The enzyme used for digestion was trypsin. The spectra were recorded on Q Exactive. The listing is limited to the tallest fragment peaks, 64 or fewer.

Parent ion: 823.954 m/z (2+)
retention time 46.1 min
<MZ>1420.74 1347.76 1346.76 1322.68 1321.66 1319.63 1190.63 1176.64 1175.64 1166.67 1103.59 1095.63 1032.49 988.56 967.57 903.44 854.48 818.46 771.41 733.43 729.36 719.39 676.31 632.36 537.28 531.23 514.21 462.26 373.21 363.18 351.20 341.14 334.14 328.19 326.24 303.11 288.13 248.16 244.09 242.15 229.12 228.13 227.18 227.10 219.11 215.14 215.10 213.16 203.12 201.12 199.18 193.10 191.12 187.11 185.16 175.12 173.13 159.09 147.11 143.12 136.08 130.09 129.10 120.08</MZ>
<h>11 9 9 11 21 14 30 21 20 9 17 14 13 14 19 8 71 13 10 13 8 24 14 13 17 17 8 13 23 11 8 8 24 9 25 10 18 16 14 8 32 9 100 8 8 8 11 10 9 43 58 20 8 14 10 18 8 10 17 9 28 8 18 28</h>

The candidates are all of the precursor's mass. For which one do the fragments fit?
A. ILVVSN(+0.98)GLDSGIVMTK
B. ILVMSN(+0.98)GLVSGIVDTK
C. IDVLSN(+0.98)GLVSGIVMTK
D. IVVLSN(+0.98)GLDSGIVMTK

Choice B (ILVMSN(+0.98)GLVSGIVDTK).

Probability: 0.99
Annotated peaks:
129.10 → y1-H2O
130.09 → y1-NH3
147.11 → y1
199.18 → a2
227.18 → b2
248.16 → y2
326.24 → b3
328.19 → int IVD
363.18 → y3
462.26 → y4
632.36 → y6
719.39 → y7
818.46 → y8
988.56 → y10
1103.59 → y11
1190.63 → y12
1321.66 → y13
1420.74 → y14